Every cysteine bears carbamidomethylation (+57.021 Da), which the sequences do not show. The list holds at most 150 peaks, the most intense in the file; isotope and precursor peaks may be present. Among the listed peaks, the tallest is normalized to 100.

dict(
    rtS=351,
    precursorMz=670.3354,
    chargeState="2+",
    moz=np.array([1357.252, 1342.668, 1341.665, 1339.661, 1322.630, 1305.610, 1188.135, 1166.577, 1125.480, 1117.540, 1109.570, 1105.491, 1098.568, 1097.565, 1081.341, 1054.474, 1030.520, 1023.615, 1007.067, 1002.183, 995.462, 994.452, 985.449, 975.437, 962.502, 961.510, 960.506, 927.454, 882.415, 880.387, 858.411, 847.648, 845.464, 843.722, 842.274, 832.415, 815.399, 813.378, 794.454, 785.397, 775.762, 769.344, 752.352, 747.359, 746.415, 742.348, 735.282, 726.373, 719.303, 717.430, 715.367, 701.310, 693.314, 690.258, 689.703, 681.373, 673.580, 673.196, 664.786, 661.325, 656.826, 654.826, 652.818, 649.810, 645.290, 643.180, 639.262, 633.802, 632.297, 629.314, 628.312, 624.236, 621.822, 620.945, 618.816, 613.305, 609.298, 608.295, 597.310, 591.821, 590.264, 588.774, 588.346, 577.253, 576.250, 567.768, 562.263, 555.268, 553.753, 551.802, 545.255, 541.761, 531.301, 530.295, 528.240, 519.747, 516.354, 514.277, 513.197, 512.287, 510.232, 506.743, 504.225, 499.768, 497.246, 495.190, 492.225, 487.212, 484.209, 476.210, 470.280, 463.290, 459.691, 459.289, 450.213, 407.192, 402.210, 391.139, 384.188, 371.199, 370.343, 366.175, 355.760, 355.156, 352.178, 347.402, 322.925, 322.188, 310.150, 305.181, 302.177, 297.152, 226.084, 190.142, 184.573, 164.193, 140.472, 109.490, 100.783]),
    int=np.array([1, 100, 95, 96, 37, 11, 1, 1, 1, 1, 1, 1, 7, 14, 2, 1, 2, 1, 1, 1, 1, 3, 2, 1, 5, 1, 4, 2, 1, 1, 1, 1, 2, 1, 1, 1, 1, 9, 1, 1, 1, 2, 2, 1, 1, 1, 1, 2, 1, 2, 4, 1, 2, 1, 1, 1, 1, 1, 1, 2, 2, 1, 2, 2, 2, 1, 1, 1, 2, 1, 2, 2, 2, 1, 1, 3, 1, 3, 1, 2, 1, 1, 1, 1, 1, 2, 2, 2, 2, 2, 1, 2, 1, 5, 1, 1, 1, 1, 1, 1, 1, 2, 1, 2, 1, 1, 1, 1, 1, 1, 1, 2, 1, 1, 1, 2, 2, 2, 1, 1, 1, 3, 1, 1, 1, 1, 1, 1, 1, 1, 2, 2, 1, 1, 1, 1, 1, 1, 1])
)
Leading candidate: NQHDEKELQAK 90%
Chemical formula: C55H90N18O21
Monoisotopic mass: 1338.6528 Da
Mass error: +2.6 ppm
Share of listed intensity explained: 26%
Cleavages seen: 8 of 10
Neutral mass: 1338.656 Da
Stretches of unproven order: Q9-K11
Annotation: b2-NH3 226.084; a3 352.178; y4 459.289; b4 495.190; y5 588.346; b10-NH3(2+) 588.774; y10(2+) 613.305; b5 624.236; precursor-H2O(2+) 661.325; y7 845.464; y8 960.506; y8 13C 961.510; b8 994.452; b8 13C 995.462; y9 1097.565; y9 13C 1098.568; b9-NH3 1105.491; precursor 1339.661

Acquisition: The sample is from Mus musculus. Experimental condition: extract: BONCAT-labelled protein enrichment (DBCO beads). Cleaved with trypsin. The experiment used timsTOF Pro as its mass spectrometer.